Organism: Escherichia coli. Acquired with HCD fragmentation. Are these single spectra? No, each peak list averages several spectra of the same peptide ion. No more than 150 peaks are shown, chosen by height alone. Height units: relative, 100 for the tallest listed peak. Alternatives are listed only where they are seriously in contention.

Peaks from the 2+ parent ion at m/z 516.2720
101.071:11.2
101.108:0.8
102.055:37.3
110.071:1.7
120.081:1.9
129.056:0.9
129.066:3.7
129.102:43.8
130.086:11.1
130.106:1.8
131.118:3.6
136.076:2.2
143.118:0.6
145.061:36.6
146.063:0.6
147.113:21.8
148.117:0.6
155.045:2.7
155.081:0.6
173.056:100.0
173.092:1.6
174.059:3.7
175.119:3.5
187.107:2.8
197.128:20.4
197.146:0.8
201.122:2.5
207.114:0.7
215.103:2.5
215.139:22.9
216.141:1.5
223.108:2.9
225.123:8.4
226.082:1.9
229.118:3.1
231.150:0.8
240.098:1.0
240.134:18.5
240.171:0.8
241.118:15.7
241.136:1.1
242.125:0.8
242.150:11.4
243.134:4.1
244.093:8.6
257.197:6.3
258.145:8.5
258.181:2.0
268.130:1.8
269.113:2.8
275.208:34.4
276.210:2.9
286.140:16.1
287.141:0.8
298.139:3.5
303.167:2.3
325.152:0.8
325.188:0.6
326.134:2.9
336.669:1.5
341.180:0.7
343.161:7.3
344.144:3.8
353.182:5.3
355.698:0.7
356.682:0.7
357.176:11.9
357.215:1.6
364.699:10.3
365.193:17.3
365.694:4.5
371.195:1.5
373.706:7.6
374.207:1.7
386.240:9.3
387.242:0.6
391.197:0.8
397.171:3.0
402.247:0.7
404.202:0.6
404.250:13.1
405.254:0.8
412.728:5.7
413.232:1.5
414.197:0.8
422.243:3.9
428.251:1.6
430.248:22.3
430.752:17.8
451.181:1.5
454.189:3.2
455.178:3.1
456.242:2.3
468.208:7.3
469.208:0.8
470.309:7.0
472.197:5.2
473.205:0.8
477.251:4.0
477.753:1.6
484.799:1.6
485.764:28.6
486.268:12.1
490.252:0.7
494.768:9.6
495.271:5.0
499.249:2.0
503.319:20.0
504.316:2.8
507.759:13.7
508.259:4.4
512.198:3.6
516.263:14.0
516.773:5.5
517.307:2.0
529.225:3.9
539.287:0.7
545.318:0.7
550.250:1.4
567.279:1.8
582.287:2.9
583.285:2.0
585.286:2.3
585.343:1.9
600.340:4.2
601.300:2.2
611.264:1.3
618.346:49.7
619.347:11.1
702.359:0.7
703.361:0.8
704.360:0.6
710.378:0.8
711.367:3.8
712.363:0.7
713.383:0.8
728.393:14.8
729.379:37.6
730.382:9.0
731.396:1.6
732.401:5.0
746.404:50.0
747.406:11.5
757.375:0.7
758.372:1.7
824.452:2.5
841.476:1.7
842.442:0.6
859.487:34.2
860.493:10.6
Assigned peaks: y1 +K = 147.113 | y2 +K = 275.208 | y3 +E = 404.250 | y4 +V = 503.319 | y5 +D = 618.346 | y6 +Q = 746.404 | y6++ = 373.706 | y7 +I = 859.487 | y7++ = 430.248 | b1 +[Carbamyl]-E = 173.056 | b2 +I = 286.140 | b3 +Q = 414.197 | b4 +D = 529.225 | y1-H2O = 129.102 | y1-NH3 = 130.086 | y2-H2O = 257.197 | y2-NH3 = 258.181 | y3-H2O = 386.240 | y5-H2O = 600.340 | y6-H2O = 728.393 | y6-NH3 = 729.379 | y6-H2O++ = 364.699 | y6-NH3++ = 365.193 | y7-H2O = 841.476 | b2-H2O = 268.130 | b3-NH3 = 397.171 | b4-NH3 = 512.198 | b5-NH3 = 611.264 | a1 = 145.061 | a2 = 258.145 | p-NH3++ = 507.759 | internal DV-CO = 187.107 | internal VE-CO = 201.122 | internal DV = 215.103 | internal VE = 229.118 | internal IQ = 242.150 | internal QD = 244.093 | internal DVE-H2O = 326.134 | internal QDV = 343.161 | internal DVE = 344.144 | internal IQD = 357.176 | internal VEK = 357.215 | internal IQDV = 456.242 | internal QDVE = 472.197 | immonium Q = 101.071 | immonium K = 101.108 | immonium E = 102.055 | y1-H2O M+1 = 130.106 | a1 M+1 = 146.063 | y1 M+1 = 148.117 | b1 M+1 = 174.059 | y2 M+1 = 276.210 | b2 M+1 = 287.141 | y6-NH3++ M+1 = 365.694 | y6++ M+1 = 374.207 | y3-H2O M+1 = 387.242 | y3 M+1 = 405.254 | y7++ M+1 = 430.752 | internal QDVE M+1 = 473.205 | y4 M+1 = 504.316 | p-NH3++ M+1 = 508.259 | y5 M+1 = 619.347 | y6-NH3 M+1 = 730.382 | y6-NH3 M+2 = 731.396 | y6 M+1 = 747.406 | y7 M+1 = 860.493
Leading candidate: [Carbamyl]-EIQDVEKK
P(correct): 99%
Modified residues: carbamylation on the N-terminus
Molecular formula: C43H74N12O17
Cleavages seen: 7 of 7
Species: Escherichia coli
Residues whose order the peaks leave open: none